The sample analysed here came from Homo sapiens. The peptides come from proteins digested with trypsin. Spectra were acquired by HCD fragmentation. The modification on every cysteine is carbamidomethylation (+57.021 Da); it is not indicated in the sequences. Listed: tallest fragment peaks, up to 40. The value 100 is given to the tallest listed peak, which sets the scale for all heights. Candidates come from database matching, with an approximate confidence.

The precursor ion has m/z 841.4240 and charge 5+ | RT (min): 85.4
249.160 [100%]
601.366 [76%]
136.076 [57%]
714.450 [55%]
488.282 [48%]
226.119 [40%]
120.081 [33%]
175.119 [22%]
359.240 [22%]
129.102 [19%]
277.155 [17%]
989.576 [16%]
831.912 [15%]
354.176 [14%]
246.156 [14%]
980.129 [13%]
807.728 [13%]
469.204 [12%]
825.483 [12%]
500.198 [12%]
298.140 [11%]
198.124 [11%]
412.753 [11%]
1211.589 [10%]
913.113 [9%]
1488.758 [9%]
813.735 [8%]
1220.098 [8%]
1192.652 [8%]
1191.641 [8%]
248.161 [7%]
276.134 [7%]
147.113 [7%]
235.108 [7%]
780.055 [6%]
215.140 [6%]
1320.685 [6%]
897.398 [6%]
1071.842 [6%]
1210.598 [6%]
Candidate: YIPQQDALEDKIVEFHHNHIGQTPAESDFQLLEIAR as its M+1 isotope 0.70; YIPQQDALEDKIVEFHHN[+0.9840]HIGQTPAESDFQLLEIAR 0.05
Assignments (best match):
249.160  a2+
601.366  y5+
136.076  imm Y
714.450  y6+
488.282  y4+
226.119  internal-PQ
120.081  imm F
175.119  y1+
359.240  y3+
277.155  b2+
989.576  y8+
354.176  internal-PQQ
246.156  y2+
469.204  internal-PQQD
825.483  y7-NH3+
500.198  internal-PAESD
298.140  internal-PAE
198.124  internal-PQ-CO
412.753  y7-H2O++
1488.758  y13+
1192.652  y10+ isotope
1191.641  y10+
276.134  internal-FQ
1320.685  y11+
1071.842  b28+++